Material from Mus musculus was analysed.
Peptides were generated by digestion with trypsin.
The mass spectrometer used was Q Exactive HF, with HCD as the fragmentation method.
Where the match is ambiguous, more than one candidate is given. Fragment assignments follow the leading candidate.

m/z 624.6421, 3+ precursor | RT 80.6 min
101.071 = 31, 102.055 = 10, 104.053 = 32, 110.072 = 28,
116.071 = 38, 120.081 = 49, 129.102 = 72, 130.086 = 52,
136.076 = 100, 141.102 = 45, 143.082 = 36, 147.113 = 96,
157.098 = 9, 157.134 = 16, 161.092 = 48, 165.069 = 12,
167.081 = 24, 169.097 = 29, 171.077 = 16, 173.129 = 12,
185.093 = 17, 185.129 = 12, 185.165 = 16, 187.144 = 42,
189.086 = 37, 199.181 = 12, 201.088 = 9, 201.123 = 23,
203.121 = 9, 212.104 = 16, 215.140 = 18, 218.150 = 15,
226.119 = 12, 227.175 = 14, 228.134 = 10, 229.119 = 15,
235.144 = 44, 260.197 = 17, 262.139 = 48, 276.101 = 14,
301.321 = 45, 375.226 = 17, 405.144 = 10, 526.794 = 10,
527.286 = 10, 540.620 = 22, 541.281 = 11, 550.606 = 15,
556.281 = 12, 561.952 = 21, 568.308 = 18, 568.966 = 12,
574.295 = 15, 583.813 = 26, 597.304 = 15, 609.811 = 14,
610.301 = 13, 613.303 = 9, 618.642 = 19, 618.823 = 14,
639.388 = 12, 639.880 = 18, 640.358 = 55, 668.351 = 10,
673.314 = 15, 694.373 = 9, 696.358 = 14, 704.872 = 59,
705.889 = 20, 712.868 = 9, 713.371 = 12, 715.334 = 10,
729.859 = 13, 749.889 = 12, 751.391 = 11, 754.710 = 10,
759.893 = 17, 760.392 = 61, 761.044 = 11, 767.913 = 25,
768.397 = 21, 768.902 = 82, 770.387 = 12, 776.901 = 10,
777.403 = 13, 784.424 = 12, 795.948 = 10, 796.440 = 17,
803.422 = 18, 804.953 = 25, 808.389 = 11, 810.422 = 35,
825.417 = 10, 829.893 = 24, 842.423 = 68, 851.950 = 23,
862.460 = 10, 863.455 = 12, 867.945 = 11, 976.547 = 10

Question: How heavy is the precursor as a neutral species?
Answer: Evaluating 3 × (m/z − 1.00728) gives 1870.904 Da.

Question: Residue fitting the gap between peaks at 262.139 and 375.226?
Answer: Delta = 113.087; match: leucine or isoleucine (L/I) (residue mass 113.084).

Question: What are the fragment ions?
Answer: {"y(1)": 147.113, "y(2)": 262.139, "y(3)": 375.226, "y(6)": 696.358, "y(9)^2+": 526.794, "y(10)^2+": 583.813, "y(11)^2+": 640.358, "y(12)^2+": 704.872, "y(13)^2+": 768.902, "y(14)^2+": 842.423, "y(14)^3+": 561.952, "b(2)": 189.086, "y(1)-H2O": 129.102, "y(1)-NH3": 130.086, "y(13)-H2O^2+": 759.893, "y(13)-NH3^2+": 760.392, "y(14)-CH4SO^2+": 810.422, "b(2)-H2O": 171.077, "a(2)": 161.092, "prec-H2O^3+": 618.642, "int M[+15.9949]QE": 405.144, "imm. Q": 101.071, "imm. E": 102.055, "imm. M": 104.053, "imm. Y": 136.076}

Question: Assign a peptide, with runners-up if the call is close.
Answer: STM[+15.9949]QELNSRLASYLDK
Probability: 0.99
Alternative assignments: none